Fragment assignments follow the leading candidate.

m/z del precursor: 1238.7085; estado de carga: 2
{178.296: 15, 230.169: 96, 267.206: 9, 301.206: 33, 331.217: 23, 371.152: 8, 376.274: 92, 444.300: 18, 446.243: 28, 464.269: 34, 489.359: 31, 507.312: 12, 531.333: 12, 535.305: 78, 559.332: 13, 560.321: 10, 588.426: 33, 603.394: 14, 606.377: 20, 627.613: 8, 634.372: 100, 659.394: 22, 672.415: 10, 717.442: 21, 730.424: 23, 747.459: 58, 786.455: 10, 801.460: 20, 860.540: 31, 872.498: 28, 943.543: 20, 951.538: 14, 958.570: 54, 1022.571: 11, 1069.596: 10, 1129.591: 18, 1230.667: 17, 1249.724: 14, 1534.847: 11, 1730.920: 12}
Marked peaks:
ion	m/z
whole tag	230.169
b_1	301.206
internal PSAD	371.152
y_1	376.274
b_2	464.269
y_2	489.359
a_3	507.312
b_3	535.305
y_3	588.426
a_4	606.377
b_4	634.372
b_5	747.459
b_6	860.540
y_7	958.570
y_8-NH3	1069.596
Peptide matches:
1. (tmt)-AYAVILTTGEAAQPSADVLK(tmt) (firm)
Monoisotopic mass: 2475.3990 Da
Precursor mass error: +1.4 ppm
Explained intensity: 63%
Source protein: Receptor-type tyrosine-protein phosphatase eta (Ptprj, Q64455)
Protein positions: 750-769
Organism: Mus musculus

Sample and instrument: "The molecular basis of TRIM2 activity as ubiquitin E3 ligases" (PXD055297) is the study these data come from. The study's record names Homo sapiens and Mus musculus. Enzyme used for proteolysis: trypsin. Acquired with HCD fragmentation.